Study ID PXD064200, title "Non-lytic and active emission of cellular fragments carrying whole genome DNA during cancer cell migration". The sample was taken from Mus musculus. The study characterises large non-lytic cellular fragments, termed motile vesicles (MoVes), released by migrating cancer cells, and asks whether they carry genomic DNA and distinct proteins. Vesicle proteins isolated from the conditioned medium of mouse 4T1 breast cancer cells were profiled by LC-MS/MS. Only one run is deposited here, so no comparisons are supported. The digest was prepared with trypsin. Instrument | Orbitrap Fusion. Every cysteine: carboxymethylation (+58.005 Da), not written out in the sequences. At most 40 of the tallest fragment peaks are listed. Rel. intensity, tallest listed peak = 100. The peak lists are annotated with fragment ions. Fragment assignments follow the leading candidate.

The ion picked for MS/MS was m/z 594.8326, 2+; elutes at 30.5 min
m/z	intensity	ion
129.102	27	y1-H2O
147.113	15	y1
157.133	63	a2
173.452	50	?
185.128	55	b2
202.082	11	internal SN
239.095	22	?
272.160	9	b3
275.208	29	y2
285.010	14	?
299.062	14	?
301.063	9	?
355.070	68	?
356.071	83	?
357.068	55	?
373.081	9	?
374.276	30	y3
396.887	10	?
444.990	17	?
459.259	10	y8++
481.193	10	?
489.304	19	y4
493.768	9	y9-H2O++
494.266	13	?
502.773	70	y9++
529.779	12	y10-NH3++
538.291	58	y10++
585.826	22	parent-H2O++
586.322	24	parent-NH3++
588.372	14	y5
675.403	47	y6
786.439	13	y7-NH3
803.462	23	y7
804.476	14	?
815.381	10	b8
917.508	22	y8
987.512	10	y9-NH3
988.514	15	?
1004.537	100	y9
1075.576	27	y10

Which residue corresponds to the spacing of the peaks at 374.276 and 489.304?
The peaks are 115.028 apart, matching aspartate (D) with residue mass 115.027.

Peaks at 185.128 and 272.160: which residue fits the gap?
Measured gap 87.032 versus residue mass 87.032: a match to serine (S).

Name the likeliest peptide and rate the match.
IASNQSVDVKK
How sure: confident

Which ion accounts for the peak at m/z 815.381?
Assignment for m/z 815.381: b8, i.e. the first 8 residues (IASNQSVD), charge 1+.